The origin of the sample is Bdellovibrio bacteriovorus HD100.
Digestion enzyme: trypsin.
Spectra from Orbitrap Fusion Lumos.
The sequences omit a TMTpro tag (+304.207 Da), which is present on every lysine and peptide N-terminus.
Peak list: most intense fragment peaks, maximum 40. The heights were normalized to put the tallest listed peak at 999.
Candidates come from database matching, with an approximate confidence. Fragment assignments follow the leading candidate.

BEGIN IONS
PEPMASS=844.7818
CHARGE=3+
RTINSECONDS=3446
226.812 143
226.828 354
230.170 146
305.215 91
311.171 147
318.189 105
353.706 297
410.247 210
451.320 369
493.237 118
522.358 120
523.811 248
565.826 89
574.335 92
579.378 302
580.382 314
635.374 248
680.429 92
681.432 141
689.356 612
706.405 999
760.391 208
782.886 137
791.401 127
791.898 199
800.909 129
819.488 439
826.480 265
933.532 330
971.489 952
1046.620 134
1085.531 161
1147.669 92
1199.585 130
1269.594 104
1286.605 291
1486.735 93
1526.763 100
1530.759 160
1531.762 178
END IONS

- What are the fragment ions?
  y5 493.237 | y7 +PV 689.356 | y8 +A 760.391 | y10 +PN 971.489 | y11 +N 1085.531 | y12 +N 1199.585 | y13 +S 1286.605 | y15 +TV 1486.735 | b3 +TTQ 635.374 | b4 +A 706.405 | b5 +I 819.488 | b6 +N 933.532 | b7 +L 1046.620 | b8 +T 1147.669 | y13-17 1269.594 | y16-18^2 791.401 | y16-17^2 791.898 | cleaved tag 305.215

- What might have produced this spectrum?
  TTQAINLTVSNNPNAPVGSSSR
Posterior probability: 0.99

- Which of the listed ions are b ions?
  b3, b4, b5, b6, b7 and b8.

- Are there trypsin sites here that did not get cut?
  There are none.

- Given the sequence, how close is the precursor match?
  The expected m/z is 844.7828, making the error -1.1 ppm.